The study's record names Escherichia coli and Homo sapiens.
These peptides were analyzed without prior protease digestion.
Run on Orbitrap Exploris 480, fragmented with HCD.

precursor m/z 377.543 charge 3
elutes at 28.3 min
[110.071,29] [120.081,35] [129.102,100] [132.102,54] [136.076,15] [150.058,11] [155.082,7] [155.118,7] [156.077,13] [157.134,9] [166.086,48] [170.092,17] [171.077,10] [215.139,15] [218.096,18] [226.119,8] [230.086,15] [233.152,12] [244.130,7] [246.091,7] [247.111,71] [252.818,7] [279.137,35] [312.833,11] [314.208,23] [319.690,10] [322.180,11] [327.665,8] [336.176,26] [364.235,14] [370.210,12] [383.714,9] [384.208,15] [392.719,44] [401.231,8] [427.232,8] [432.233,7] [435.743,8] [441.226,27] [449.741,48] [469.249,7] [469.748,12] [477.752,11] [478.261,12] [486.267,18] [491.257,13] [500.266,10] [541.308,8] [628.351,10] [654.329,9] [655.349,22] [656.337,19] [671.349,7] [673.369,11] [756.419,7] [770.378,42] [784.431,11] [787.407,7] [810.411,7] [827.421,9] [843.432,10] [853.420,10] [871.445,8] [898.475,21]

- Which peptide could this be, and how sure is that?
  KDAERAINTL [99%]

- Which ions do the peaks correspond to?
  132.102 y1, 449.741 b8++, 392.719 b7++, 441.226 b8-NH3++, 336.176 b6++, 898.475 b8, 215.139 y2-H2O, 384.208 b7-NH3++, 491.257 b9-H2O++, 233.152 y2, 784.431 b7, 500.266 b9++, 654.329 b6-NH3, 383.714 b7-H2O++, 435.743 y8-NH3++, 327.665 b6-NH3++, 226.119 b2-H2O, 244.130 b2, 671.349 b6

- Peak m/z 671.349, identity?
  You are looking at b6 at m/z 671.349, which corresponds to the first 6 residues (KDAERA), charge 1+.

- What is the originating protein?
  ELAV-like protein 1 (ELAVL1, Q15717, Homo sapiens), residues 72 to 81.

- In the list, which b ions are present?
  b2, b6, b7, b8 and b9.

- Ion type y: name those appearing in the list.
  y1 and y2.